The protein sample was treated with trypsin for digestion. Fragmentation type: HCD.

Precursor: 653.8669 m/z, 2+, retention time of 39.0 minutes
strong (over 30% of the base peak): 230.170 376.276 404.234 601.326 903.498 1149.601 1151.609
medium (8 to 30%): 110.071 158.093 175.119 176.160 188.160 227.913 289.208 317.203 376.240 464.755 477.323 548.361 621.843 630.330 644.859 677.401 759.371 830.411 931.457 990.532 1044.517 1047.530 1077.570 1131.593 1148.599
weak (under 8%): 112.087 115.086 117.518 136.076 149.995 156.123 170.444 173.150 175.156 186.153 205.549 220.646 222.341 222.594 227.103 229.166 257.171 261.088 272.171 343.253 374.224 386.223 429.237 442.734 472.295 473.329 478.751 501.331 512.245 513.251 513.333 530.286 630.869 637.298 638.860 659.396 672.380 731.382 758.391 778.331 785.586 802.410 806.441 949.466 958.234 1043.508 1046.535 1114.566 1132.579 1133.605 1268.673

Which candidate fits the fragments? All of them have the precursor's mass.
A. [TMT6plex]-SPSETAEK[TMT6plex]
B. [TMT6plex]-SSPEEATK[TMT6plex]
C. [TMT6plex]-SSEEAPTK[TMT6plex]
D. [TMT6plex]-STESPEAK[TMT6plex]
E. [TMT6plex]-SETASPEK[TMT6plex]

Select B ([TMT6plex]-SSPEEATK[TMT6plex]). The number of matched b and y ions is 9 for A, 13 for B, 8 for C, 5 for D and 5 for E.

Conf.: 0.99
Marked peaks: 230.170 tag ion | 289.208 a1 | 317.203 b1 | 376.240 a2 | 376.276 y1 | 386.223 b2-H2O | 404.234 b2 | 477.323 y2 | 548.361 y3 | 630.330 b4 | 644.859 prec-H2O++ | 659.396 y4-H2O | 677.401 y4 | 731.382 a5 | 759.371 b5 | 802.410 a6 | 806.441 y5 | 830.411 b6 | 903.498 y6 | 931.457 b7 | 990.532 y7